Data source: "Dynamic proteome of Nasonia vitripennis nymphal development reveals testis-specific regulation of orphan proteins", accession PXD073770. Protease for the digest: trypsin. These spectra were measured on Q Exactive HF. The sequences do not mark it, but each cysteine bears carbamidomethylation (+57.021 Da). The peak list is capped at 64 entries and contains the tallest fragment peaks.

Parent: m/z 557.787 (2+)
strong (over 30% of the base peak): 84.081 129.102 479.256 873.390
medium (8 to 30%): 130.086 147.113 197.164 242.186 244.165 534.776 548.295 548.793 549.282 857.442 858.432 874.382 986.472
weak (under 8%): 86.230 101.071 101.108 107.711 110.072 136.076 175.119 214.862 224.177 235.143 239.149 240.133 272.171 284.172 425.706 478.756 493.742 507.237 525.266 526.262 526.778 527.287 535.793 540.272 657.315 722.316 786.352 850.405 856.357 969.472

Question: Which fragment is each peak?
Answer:
ion	m/z
y1+	147.113
y2+	284.172
y5+	657.315
y6+	786.352
y7+	873.390
y8+	986.472
y8++	493.742
b2+	242.186
y1-H2O+	129.102
y1-NH3+	130.086
y7-NH3+	856.357
b2-H2O+	224.177
a1+	101.108
precursor-NH3++	549.282
Imm-K-NH3	84.081
Imm-Q	101.071
Imm-H	110.072

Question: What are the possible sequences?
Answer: KLSEMQNHK
ID confidence: 99%

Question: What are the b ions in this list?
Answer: b2.

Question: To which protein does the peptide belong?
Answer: Proteasome-associated protein ECM29 homolog (A0A7M7LVE9), residues 1768 to 1776 (other genes whose proteins hold it: 1).

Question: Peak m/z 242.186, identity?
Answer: m/z 242.186 is identified as b2+, representing the first 2 residues (KL), charge 1+.

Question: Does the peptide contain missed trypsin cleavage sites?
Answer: 1, namely after K1.